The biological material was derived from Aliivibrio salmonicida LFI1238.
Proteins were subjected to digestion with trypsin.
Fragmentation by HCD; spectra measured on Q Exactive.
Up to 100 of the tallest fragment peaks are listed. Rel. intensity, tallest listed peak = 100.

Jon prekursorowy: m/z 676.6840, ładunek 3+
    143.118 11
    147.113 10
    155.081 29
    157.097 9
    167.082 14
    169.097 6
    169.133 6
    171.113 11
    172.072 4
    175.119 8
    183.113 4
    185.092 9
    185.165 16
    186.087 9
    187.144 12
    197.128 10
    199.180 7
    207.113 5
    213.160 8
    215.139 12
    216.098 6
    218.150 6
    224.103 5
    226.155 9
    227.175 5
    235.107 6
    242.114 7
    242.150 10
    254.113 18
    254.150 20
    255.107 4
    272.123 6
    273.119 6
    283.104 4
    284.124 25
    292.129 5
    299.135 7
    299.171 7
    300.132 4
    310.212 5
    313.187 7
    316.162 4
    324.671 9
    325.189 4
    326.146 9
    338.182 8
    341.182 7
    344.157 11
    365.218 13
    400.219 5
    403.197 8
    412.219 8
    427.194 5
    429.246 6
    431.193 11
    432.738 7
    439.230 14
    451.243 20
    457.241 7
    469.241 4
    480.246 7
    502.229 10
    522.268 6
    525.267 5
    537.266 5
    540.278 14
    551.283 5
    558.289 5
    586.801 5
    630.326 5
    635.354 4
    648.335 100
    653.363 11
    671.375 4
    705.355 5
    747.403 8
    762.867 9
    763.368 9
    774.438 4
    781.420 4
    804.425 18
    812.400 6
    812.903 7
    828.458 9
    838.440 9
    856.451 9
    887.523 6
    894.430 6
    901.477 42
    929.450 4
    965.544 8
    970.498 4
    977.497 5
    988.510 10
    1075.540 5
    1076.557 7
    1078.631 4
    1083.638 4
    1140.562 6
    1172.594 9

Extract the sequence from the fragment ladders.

For precursor m/z 676.6840 and charge 3+: neutral mass 2027.030 Da.

With water plus a proton (19.018) as the starting point, the y ladder from the C-terminus reads:
y1 147.113: +128.095 = K
y2 218.150: +71.037 = A
y3 365.218: +147.068 = F
y4 480.246: +115.028 = D
y5 551.283: +71.037 = A
y6 648.335: +97.052 = P
y7 747.403: +99.068 = V
y8 804.425: +57.022 = G
y9 901.477: +97.052 = P
y10 988.510: +87.033 = S
y11 1075.540: +87.030 = S
y12 1172.594: +97.054 = P
Mass difference, last y ion to MH+: 855.44 = a gap (residues unknown)

The b ions, taken from the N-terminus, build up from a proton (1.007):
b? 216.098: +215.091 = a gap that could be N + T, or Q + S
b? 273.119: +57.021 = G
b? 344.157: +71.038 = A
b? 457.241: +113.084 = L/I
b? 558.289: +101.048 = T
b? 671.375: +113.086 = L/I
b? 856.451: +185.076 = a gap that could be A + N, or G + Q

The steps fix [gap 215.091]GALTL[gap 185.076]PSSPGVPADFAK, where a mass stands for residues that they leave open. Leu and Ile weigh the same, so both are written L.

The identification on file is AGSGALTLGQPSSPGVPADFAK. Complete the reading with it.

The gap of 215.091 is AGS, calculated 215.091.
The gap of 185.076 is GQ, calculated 185.080.
Total: 2027.032 Da calculated, 2027.030 Da from the precursor.

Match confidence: confident, 99%
Identified fragments:
147.113	y1
218.150	y2
365.218	y3
183.113	y3++
480.246	y4
551.283	y5
648.335	y6
324.671	y6++
747.403	y7
804.425	y8
901.477	y9
451.243	y9++
988.510	y10
1075.540	y11
1172.594	y12
586.801	y12++
216.098	b3
273.119	b4
344.157	b5
457.241	b6
558.289	b7
671.375	b8
856.451	b10
630.326	y6-H2O
970.498	y10-H2O
255.107	b4-H2O
326.146	b5-H2O
439.230	b6-H2O
540.278	b7-H2O
653.363	b8-H2O
838.440	b10-H2O
316.162	a5
429.246	a6
828.458	a10
143.118	int. LG-CO
155.081	int. PG
157.097	int. GV
167.082	int. PS-H2O
169.097	int. PA
169.133	int. VP-CO
171.113	int. LG
185.092	int. PS
186.087	int. GQ
187.144	int. LT-CO
197.128	int. VP
215.139	int. LT
224.103	int. SPG-H2O
242.114	int. SPG
242.150	int. GAL
254.113	int. PSS-H2O
254.150	int. PGV
272.123	int. PSS
284.124	int. PAD
299.171	int. LGQ
325.189	int. GVPA
341.182	int. SPGV
400.219	int. TLGQ
431.193	int. PADF
502.229	int. PADFA
525.267	int. PSSPGV
537.266	int. PGVPAD
Probable second peptide in the scan: NGQLNGLNHLALTQLYTR (3+, m/z 676.03): b2 172.072, y1 175.119, b3 300.132, y6 781.420, y8 965.544, y9 1078.631